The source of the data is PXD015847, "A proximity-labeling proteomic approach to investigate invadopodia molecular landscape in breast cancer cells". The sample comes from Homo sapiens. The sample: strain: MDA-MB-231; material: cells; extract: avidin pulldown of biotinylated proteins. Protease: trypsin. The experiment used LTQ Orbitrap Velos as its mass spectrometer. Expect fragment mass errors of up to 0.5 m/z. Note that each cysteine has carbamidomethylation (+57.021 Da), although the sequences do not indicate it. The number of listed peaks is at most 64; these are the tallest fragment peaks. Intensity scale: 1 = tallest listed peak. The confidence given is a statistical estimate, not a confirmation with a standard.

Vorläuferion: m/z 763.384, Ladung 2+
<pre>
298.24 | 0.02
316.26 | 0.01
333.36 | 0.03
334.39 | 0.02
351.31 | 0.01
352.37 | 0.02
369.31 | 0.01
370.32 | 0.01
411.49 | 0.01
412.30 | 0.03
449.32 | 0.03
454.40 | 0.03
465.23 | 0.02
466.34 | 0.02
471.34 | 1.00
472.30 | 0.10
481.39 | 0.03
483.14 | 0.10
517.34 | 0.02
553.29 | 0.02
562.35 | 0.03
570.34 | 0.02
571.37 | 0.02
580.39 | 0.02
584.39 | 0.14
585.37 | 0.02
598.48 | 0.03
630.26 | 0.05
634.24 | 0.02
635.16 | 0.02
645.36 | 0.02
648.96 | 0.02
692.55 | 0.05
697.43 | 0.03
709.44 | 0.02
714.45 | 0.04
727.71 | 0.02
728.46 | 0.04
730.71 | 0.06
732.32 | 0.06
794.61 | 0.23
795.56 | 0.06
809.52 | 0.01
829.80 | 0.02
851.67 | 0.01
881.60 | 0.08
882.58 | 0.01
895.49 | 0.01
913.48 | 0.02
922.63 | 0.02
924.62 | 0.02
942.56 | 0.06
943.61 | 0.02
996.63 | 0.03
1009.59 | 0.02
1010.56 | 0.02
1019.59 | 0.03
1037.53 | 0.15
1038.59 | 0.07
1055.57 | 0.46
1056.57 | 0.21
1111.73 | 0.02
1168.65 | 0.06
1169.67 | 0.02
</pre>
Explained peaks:
- 471.34: y4
- 584.39: y5
- 697.43: y6
- 794.61: y7
- 881.60: y8
- 996.63: y9
- 1111.73: y10
- 1168.65: y11
- 648.96: y12^2+
- 692.55: y13^2+
- 645.36: b7
- 732.32: b8
- 942.56: b10
- 1055.57: b11
- 454.40: y4-17
- 714.45: b8-18
- 1037.53: b11-18
- 472.30: y4 isotope
- 585.37: y5 isotope
- 795.56: y7 isotope
- 882.58: y8 isotope
- 943.61: b10 isotope
- 1056.57: b11 isotope
- 1169.67: y11 isotope
Peptide: AASQGS(+27.99)DSPLLPAQR (prob. 85%); anything else (prob. 15%)
Intensity explained: 74%; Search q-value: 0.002; Protein match: SH3 and PX domain-containing protein 2A (SH3PXD2A, Q5TCZ1); Taxon: Homo sapiens; Precursor neutral mass: 1524.753 Da; Order not shown by the fragments: P12-R15